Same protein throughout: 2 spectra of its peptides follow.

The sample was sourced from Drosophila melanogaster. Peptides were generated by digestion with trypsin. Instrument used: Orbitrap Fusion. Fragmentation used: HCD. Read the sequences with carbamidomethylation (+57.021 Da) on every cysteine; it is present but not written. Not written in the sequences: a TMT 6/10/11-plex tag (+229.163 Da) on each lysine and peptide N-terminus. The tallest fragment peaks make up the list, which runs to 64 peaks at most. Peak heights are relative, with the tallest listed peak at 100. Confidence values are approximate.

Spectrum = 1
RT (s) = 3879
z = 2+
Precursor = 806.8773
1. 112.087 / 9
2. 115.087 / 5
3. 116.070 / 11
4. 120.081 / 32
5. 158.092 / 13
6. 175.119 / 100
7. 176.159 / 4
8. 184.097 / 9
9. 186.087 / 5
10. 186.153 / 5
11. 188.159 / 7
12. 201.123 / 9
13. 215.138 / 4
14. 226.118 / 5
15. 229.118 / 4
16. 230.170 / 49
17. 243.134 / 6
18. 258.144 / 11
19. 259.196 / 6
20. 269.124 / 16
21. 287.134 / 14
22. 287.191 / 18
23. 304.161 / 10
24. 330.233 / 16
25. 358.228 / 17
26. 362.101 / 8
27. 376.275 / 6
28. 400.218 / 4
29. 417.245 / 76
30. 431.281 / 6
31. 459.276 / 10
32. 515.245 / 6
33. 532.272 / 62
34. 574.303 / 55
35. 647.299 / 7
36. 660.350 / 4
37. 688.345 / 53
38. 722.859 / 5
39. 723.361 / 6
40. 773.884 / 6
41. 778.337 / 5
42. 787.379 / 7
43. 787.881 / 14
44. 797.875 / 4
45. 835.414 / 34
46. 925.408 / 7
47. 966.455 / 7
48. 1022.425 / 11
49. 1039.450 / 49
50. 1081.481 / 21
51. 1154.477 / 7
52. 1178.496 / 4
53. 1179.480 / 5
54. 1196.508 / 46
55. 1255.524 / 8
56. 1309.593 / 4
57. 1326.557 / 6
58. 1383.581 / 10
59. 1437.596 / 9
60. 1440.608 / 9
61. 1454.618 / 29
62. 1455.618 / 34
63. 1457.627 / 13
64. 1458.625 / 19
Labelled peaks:
175.119,y1
417.245,y3
532.272,y4
574.303,b4
688.345,b5
230.170,whole tag
1039.450,y8
1196.508,b9
835.414,b6
120.081,immonium F
1081.481,b8
287.191,b1
358.228,b2
330.233,a2
287.134,y2-NH3
158.092,y1-NH3
1022.425,y8-NH3
304.161,y2
459.276,b3
201.123,int DI-CO
112.087,immonium R-NH3
362.101,int MDD
1255.524,y10
1154.477,y9
925.408,y7
647.299,y5
966.455,b7
431.281,a3
1326.557,y11
515.245,y4-NH3
243.134,int IE
259.196,a1
778.337,y6
1179.480,b9-NH3
1178.496,b9-H2O
229.118,int DI
797.875,p-H2O^2+
660.350,a5
400.218,y3-NH3
1309.593,b10
215.138,int IE-CO
Match: GATDNFMDDIER (99%)

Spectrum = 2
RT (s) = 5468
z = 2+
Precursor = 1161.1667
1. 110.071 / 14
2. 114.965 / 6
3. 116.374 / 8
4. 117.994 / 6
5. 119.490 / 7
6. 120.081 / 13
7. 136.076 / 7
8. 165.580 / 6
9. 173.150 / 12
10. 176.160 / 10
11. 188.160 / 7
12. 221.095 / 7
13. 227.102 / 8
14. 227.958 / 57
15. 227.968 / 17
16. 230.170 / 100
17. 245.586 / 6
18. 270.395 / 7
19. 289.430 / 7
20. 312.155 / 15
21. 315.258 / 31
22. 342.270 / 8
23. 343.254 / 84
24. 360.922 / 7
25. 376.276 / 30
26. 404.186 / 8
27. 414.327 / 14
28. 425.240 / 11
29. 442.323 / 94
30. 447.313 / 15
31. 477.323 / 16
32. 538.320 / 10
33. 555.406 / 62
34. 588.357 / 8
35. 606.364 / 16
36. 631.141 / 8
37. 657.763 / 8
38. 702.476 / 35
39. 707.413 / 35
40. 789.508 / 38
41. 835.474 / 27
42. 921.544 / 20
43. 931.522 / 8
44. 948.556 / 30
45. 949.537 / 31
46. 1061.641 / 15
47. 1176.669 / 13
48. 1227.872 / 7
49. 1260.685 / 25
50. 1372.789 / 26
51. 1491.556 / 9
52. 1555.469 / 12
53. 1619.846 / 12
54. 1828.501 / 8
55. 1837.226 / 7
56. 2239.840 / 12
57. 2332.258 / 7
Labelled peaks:
230.170,whole tag
442.323,b2
343.254,b1
555.406,b3
789.508,b5
707.413,y4
702.476,b4
949.537,b6
315.258,a1
948.556,y6
376.276,y1
835.474,y5
1372.789,y10
1260.685,b9
921.544,a6
477.323,y2
606.364,y3
312.155,int PVD
1061.641,y7
414.327,a2
1176.669,y8
120.081,immonium F
1619.846,y12
425.240,int PVDI
538.320,int PVDII
931.522,b6-H2O
588.357,y3-H2O
Match: IVIFSCPVDIIQTETK (99%)

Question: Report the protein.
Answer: T-complex protein 1 subunit theta (CCT8, Q7K3J0).

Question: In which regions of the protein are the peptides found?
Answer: IVIFSCPVDIIQTETK (239-254), GATDNFMDDIER (379-390).

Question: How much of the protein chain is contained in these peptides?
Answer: 5%, that is 28 of 546 residues.